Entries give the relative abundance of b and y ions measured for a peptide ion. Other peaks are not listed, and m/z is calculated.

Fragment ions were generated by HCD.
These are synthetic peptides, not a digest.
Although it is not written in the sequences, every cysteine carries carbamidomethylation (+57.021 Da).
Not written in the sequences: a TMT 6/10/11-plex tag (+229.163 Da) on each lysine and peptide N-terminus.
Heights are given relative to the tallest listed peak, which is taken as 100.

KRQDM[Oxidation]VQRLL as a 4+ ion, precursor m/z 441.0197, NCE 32
132.102 5 y1
329.543 100 b4³⁺
378.555 2 b5³⁺
401.287 2 y3
411.578 2 b6³⁺
454.264 2 b7³⁺
493.811 2 b4²⁺
529.346 16 y4
628.414 7 y5
775.449 7 y6

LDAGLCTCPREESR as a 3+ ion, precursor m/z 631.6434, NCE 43
175.119 47 y1
262.151 88 y2
343.254 19 b1
387.199 8 y6²⁺
391.194 16 y3
458.281 55 b2
467.214 5 y7²⁺
517.738 2 y8²⁺
520.236 14 y4
529.318 25 b3
586.340 100 b4
597.753 2 y9²⁺
682.806 1 y11²⁺
687.347 2 b10²⁺
699.424 28 b5
718.324 12 y12²⁺
773.390 2 y6
775.838 3 y13²⁺
859.455 6 b6
859.906 1 b13²⁺
960.502 1 b7

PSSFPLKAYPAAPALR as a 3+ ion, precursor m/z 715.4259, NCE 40
175.119 85 y1
288.203 6 y2
327.223 1 b1
348.214 1 y7²⁺
359.240 2 y3
414.255 22 b2
456.293 34 y4
501.287 50 b3
527.330 14 y5
598.367 11 y6
608.379 63 b7²⁺
643.897 81 b8²⁺
648.355 62 b4
695.420 100 y7
700.435 4 y11²⁺
725.429 68 b9²⁺
745.408 7 b5
748.961 42 y12²⁺
773.955 6 b10²⁺
809.474 35 b11²⁺
822.495 10 y13²⁺
844.992 26 b12²⁺
858.492 54 b6
866.011 5 y14²⁺
893.519 2 b13²⁺
929.520 52 y9
985.579 9 b15²⁺
1215.750 2 b7
1286.778 14 y10
1399.862 7 y11
1449.851 2 b9
1496.915 26 y12
1643.984 2 y13
1818.047 3 y15

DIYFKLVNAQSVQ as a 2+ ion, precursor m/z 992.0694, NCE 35
147.076 26 y1
246.145 10 y2
333.177 2 y3
345.197 45 b1
458.281 23 b2
461.235 2 y4
619.881 52 b6²⁺
621.345 23 b3
669.415 56 b7²⁺
726.437 86 b8²⁺
761.955 61 b9²⁺
768.413 15 b4
825.985 100 b10²⁺
869.501 81 b11²⁺
919.035 16 b12²⁺
1125.671 22 b5
1215.726 5 y9
1238.755 18 b6
1337.823 13 b7
1362.794 4 y10
1451.866 11 b8
1522.903 5 b9
1525.858 4 y11
1638.942 2 y12
1650.962 3 b10
1737.994 1 b11

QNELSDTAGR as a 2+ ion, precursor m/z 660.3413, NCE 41
175.119 35 y1
232.140 8 y2
303.178 9 y3
358.229 26 b1
404.225 100 y4
472.272 19 b2
519.252 6 y5
601.314 51 b3
606.284 9 y6
714.398 24 b4
719.368 17 y7
801.430 10 b5
848.411 7 y8
916.457 48 b6
962.454 20 y9
1017.505 8 b7
1088.542 3 b8

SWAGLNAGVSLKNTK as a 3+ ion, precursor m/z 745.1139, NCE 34
317.202 3 b1
376.276 3 y1
474.816 1 y4²⁺
503.282 2 b2
531.358 1 y5²⁺
574.319 2 b3
574.874 3 y6²⁺
591.366 2 y3
631.340 1 b4
652.919 1 y8²⁺
745.459 100 y10²⁺
821.988 1 b12²⁺
830.512 2 y12²⁺
866.030 1 y13²⁺